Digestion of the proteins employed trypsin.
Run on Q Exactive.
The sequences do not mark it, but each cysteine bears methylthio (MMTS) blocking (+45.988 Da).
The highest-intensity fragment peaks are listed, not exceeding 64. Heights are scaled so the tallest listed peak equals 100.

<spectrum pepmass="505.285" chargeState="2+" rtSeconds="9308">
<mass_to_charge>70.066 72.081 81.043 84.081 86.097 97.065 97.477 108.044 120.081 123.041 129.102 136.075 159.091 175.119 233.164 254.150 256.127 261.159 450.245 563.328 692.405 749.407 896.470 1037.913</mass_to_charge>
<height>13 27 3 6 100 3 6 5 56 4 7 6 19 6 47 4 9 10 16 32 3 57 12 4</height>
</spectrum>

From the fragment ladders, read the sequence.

The precursor ion (m/z 505.285, charge 2+) has a neutral mass of 1008.555 Da.

Start at 19.018 (water plus a proton) and follow the y series from the C-terminus:
y1 175.119: +156.101 = R
y3 450.245: +275.126 = a gap that may be F + Q, or K + M(+15.99) (this step gives no order)
y4 563.328: +113.083 = L/I
y5 749.407: +186.079 = W
y6 896.470: +147.063 = F
Delta (MH+ - last y): 113.09 = L/I

Together the steps give LFWL[275.126]R, with each open stretch written as its mass. Read L as L or I.

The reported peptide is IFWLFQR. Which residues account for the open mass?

The gap of 275.126 is FQ, calculated 275.127.
The whole peptide comes to 1008.555 Da, against 1008.555 measured.

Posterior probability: 0.99
Peak annotations: imm L/I = 86.097, imm F = 120.081, imm W = 159.091, y1+ = 175.119, a2+ = 233.164, b2+ = 261.159, y3+ = 450.245, y4+ = 563.328, y5+ = 749.407, y6+ = 896.470